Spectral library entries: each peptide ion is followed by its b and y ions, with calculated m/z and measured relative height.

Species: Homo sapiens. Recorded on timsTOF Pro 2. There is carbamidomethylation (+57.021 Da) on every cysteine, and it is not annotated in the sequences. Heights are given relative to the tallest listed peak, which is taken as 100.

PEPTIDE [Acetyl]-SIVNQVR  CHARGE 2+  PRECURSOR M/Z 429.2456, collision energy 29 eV
#1 243.134: 28 [b_2]
#2 402.246: 24 [y_3]
#3 516.289: 83 [y_4]
#4 615.357: 100 [y_5]
#5 728.441: 24 [y_6]

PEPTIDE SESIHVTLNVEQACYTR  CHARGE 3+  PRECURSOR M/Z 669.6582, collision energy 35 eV
#1 276.167: 88 [y_2]
#2 304.114: 54 [b_3]
#3 439.230: 91 [y_3]
#4 491.254: 87 [b_9++]
#5 540.788: 100 [b_10++]
#6 554.257: 66 [b_5]
#7 599.261: 68 [y_4]
#8 627.301: 69 [y_10++]
#9 653.325: 75 [b_6]
#10 670.298: 59 [y_5]
#11 754.373: 58 [b_7]
#12 798.356: 93 [y_6]
#13 867.457: 37 [b_8]
#14 895.946: 57 [y_15++]
#15 927.399: 87 [y_7]
#16 981.500: 96 [b_9]
#17 1026.467: 48 [y_8]
#18 1080.568: 27 [b_10]
#19 1209.611: 36 [b_11]
#20 1337.670: 48 [b_12]

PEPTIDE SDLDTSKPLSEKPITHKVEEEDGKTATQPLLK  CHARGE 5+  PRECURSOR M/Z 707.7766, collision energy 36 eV
#1 260.197: 100 [y_2]
#2 316.150: 42 [b_3]
#3 431.177: 49 [b_4]
#4 470.334: 87 [y_4]
#5 528.824: 71 [y_10++]
#6 532.225: 73 [b_5]
#7 586.338: 44 [y_11++]
#8 598.392: 80 [y_5]
#9 619.257: 50 [b_6]
#10 699.440: 50 [y_6]
#11 747.352: 31 [b_7]
#12 770.477: 37 [y_7]
#13 779.902: 31 [y_14++]
#14 829.436: 67 [y_15++]
#15 871.525: 69 [y_8]
#16 875.455: 45 [b_16++]
#17 893.483: 75 [y_16++]
#18 999.620: 44 [y_9]
#19 1012.537: 41 [y_18++]
#20 1117.605: 58 [y_20++]
#21 1118.079: 38 [b_20++]
#22 1173.563: 29 [b_11]

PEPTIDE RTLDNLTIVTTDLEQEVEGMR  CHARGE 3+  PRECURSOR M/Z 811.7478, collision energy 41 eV
#1 486.267: 27 [b_4]
#2 492.223: 43 [y_4]
#3 513.801: 51 [b_9++]
#4 591.292: 18 [y_5]
#5 600.310: 25 [b_5]
#6 603.277: 31 [y_10++]
#7 672.362: 34 [b_12++]
#8 713.394: 46 [b_6]
#9 720.334: 11 [y_6]
#10 793.425: 40 [b_14++]
#11 814.442: 31 [b_7]
#12 848.393: 34 [y_7]
#13 927.526: 100 [b_8]
#14 977.436: 25 [y_8]
#15 1026.594: 33 [b_9]
#16 1088.544: 35 [y_19++]
#17 1090.520: 23 [y_9]
#18 1127.642: 26 [b_10]
#19 1205.547: 30 [y_10]
#20 1228.690: 32 [b_11]
#21 1306.594: 5 [y_11]
#22 1343.717: 9 [b_12]
#23 1407.642: 37 [y_12]
#24 1506.710: 4 [y_13]

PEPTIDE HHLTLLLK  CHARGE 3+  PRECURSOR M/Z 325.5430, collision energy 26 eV
#1 260.197: 100 [y_2]
#2 275.125: 60 [b_2]
#3 373.281: 31 [y_3]
#4 388.209: 20 [b_3]
#5 486.365: 25 [y_4]
#6 489.257: 40 [b_4]
#7 587.413: 44 [y_5]
#8 602.341: 25 [b_5]

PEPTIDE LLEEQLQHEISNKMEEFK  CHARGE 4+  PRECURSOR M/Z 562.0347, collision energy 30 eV
#1 227.175: 100 [b_2]
#2 423.224: 43 [y_3]
#3 696.335: 66 [y_11++]
#4 811.402: 43 [y_6]
#5 816.906: 77 [y_13++]
#6 925.445: 32 [y_7]
#7 945.457: 54 [y_15++]
#8 1009.978: 54 [y_16++]
#9 1012.477: 66 [y_8]